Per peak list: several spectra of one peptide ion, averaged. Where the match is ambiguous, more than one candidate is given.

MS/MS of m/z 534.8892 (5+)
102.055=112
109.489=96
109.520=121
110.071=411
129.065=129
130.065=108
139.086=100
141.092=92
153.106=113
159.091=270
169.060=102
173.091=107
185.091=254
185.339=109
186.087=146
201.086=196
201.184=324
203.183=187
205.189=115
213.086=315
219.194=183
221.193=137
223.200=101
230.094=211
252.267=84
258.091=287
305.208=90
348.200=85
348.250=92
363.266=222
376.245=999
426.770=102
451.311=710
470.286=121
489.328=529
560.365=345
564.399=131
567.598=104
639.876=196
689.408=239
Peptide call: [iTRAQ8plex]-AIAEGQPDPC[Carbamidomethyl]PLHTEWLK[iTRAQ8plex], 0.90
Explained intensity: 66%
Bond coverage: 6 of 17
Stretches of unproven order: G5-W16
What each peak is:
102.055=112 "imm. E"
109.489=96 "?"
109.520=121 "?"
110.071=411 "imm. H"
129.065=129 "?"
130.065=108 "?"
139.086=100 "?"
141.092=92 "?"
153.106=113 "?"
159.091=270 "imm. W"
169.060=102 "?"
173.091=107 "AE-CO internal"
185.091=254 "PD-CO internal"
185.339=109 "?"
186.087=146 "GQ internal"
201.086=196 "AE internal"
201.184=324 "?"
203.183=187 "?"
205.189=115 "?"
213.086=315 "PD internal"
219.194=183 "?"
221.193=137 "?"
223.200=101 "?"
230.094=211 "PC[Carbamidomethyl]-CO internal"
252.267=84 "?"
258.091=287 "PC[Carbamidomethyl] internal"
305.208=90 "cleaved tag"
348.200=85 "PLH internal"
348.250=92 "a1"
363.266=222 "?"
376.245=999 "b1"
426.770=102 "?"
451.311=710 "y1"
470.286=121 "?"
489.328=529 "b2"
560.365=345 "b3"
564.399=131 "y2"
567.598=104 "?"
639.876=196 "?"
689.408=239 "b4"

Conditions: The sample was prepared from Arabidopsis thaliana. Precursors were fragmented using HCD.